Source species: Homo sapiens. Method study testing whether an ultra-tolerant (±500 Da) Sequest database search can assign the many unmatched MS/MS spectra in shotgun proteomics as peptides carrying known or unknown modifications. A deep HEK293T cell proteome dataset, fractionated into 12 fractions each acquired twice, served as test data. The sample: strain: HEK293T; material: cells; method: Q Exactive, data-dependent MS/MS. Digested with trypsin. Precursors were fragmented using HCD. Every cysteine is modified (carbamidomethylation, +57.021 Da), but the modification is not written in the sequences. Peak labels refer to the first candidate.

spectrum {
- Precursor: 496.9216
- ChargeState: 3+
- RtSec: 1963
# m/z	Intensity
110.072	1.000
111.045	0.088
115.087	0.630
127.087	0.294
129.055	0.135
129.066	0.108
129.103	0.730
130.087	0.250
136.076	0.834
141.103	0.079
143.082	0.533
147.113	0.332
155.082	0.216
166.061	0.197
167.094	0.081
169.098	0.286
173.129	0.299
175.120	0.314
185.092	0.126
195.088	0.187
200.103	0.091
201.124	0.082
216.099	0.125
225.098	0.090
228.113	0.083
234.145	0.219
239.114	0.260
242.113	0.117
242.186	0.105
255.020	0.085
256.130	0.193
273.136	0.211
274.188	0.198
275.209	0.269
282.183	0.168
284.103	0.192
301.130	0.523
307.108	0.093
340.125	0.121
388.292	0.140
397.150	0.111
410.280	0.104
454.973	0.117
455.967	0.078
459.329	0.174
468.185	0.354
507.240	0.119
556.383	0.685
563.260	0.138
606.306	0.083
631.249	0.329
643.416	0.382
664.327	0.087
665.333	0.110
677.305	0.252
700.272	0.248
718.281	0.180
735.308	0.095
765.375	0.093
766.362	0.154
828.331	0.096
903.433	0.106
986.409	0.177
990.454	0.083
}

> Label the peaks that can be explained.
147.113 [y1 +K], 275.209 [y2 +K], 388.292 [y3 +I], 459.329 [y4 +A], 556.383 [y5 +P], 643.416 [y6 +S], 340.125 [b3 +SDH], 397.150 [b4 +G], 468.185 [b5 +A], 631.249 [b6 +Y], 718.281 [b7 +S], 129.103 [y1-H2O], 130.087 [y1-NH3], 700.272 [b7-H2O], 828.331 [b8-H2O], 256.130 [internal-SPA], 282.183 [internal-PAI], 410.280 [internal-PAIK], 110.072 [imm(H)], 136.076 [imm(Y)]

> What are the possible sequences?
SDHGAYSQSPAIKK
Confidence: very strong, 99%

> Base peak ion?
Peak at m/z 110.072, assigned imm(H): the immonium ion of histidine.

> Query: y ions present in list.
y1, y2, y3, y4, y5 and y6.

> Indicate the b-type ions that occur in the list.
b3, b4, b5, b6 and b7.

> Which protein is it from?
DDB1- and CUL4-associated factor 1 (DCAF1, Q9Y4B6), residues 979 to 992.